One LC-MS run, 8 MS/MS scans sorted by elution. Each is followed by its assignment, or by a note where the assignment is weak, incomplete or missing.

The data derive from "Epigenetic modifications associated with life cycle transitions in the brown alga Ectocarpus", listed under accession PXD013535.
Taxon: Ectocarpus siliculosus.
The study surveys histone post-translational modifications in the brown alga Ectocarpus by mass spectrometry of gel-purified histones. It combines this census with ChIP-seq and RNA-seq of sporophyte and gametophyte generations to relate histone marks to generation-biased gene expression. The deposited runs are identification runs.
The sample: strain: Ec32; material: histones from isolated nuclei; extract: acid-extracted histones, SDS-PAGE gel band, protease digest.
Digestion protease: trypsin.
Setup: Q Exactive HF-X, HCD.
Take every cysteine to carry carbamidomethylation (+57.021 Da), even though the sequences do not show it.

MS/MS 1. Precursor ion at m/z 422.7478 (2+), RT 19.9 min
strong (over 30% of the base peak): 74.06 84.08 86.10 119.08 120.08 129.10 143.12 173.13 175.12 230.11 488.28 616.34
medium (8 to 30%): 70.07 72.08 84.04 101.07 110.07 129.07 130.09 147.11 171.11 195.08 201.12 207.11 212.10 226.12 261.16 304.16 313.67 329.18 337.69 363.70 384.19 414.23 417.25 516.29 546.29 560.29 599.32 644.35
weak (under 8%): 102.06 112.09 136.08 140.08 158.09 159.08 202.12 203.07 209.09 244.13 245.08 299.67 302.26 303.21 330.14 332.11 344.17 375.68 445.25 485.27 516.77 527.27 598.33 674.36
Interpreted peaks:
129.10 → y1-H2O
74.06 → a1
86.10 → immonium L/I
230.11 → b3
84.08 → immonium K-NH3
147.11 → y1
130.09 → y1-NH3
72.08 → immonium V
414.23 → b5
212.10 → b3-H2O
599.32 → b7
202.12 → a3
485.27 → y5-NH3
Top hit: TAGLANAVK, probability 0.55

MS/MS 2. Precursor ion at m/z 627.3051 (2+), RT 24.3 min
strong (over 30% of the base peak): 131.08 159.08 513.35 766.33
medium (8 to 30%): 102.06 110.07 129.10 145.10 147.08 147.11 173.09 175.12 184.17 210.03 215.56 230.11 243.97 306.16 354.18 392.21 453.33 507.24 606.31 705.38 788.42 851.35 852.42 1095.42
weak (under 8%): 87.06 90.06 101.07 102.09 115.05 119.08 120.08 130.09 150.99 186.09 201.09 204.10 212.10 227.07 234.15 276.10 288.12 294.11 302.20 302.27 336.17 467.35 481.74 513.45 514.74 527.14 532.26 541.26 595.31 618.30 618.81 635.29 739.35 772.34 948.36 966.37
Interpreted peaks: -
Top hit: unknown

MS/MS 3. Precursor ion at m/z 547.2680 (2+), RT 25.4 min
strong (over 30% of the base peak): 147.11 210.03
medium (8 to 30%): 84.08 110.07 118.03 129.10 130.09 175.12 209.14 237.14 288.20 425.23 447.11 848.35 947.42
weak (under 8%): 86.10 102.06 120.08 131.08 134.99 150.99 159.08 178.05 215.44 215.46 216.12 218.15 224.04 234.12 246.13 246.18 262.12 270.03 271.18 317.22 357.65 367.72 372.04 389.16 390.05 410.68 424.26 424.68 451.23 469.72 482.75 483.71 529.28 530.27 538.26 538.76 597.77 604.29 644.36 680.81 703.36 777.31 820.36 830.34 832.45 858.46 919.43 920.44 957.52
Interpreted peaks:
147.11 → y1
129.10 → y1-H2O
130.09 → y1-NH3
848.35 → b7
84.08 → immonium K-NH3
425.23 → y7++
947.42 → b8
246.18 → y2
919.43 → a8
538.76 → p-NH3++
538.26 → p-H2O++
820.36 → a7
120.08 → immonium F
777.31 → b6
102.06 → a1
830.34 → b7-H2O
424.68 → b7++
317.22 → y3
367.72 → y6++
482.75 → y8++
389.16 → b6++
Top hit: EDDRFNAVK, probability 0.90
Calculated mass: 1092.5200 Da
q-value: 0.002

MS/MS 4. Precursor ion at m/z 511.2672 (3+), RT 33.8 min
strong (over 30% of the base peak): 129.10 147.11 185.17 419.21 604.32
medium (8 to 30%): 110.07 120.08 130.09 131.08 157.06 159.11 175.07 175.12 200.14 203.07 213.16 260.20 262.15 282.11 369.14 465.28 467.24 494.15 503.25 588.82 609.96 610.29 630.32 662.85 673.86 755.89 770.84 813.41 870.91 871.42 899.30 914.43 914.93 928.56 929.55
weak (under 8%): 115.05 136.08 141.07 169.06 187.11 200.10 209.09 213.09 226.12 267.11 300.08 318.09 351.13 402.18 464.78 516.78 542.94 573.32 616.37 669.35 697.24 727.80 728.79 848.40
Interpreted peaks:
175.12 → y1
262.15 → y2
673.86 → y12++
467.24 → y8++
573.32 → y10++
516.78 → y9++
169.06 → b2-NH3
Top hit: ANSNLVLTADRDSR, probability 0.90
Calculated mass: 1530.7750 Da
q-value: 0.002

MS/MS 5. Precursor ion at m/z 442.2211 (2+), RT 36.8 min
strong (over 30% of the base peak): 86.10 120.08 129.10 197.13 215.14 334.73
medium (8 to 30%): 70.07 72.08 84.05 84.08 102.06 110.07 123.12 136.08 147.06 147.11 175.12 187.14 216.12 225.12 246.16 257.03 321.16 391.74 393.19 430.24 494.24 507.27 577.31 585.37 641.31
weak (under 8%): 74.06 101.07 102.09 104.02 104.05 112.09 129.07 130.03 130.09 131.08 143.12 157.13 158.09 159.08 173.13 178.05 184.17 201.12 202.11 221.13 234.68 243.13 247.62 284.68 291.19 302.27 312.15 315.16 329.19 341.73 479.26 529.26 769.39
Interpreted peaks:
120.08 → immonium F
86.10 → immonium L/I
215.14 → a2
494.24 → y4
175.12 → y1
577.31 → y5-CH4SO
641.31 → y5
430.24 → y4-CH4SO
393.19 → y3
246.16 → y2
102.06 → a1
84.05 → immonium E-H2O
225.12 → b2-H2O
321.16 → y5++
329.19 → y3-CH4SO
104.05 → immonium M
74.06 → immonium T
312.15 → y5-H2O++
243.13 → b2
158.09 → y1-NH3
112.09 → immonium R-NH3
247.62 → y4++
Top hit: ELFTM(ox)AR, probability 0.80

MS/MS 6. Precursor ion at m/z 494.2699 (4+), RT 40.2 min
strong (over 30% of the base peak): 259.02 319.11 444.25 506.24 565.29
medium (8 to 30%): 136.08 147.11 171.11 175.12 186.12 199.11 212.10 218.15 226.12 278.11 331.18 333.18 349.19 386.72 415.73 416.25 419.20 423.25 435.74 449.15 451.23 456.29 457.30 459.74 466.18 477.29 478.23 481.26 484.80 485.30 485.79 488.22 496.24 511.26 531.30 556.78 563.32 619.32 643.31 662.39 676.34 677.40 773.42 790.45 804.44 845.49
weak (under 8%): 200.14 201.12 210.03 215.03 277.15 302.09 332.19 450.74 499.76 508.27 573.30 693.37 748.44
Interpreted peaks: -
Top hit: no confident match

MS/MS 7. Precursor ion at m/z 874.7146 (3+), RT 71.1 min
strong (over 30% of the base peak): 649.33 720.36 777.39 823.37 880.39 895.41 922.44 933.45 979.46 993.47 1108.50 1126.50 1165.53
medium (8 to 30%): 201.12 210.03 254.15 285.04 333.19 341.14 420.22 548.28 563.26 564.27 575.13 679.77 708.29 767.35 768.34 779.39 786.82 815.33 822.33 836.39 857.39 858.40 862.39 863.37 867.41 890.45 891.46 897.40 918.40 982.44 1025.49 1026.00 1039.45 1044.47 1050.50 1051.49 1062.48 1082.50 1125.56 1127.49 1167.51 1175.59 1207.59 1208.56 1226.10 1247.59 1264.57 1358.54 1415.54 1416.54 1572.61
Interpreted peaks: -
Top hit: unidentified

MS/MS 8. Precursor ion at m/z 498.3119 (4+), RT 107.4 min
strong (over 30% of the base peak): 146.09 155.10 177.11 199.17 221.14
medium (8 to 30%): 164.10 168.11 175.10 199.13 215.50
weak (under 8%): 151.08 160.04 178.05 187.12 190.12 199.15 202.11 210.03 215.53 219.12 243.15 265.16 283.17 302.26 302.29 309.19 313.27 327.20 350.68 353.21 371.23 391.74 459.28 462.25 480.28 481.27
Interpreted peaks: -
Top hit: unknown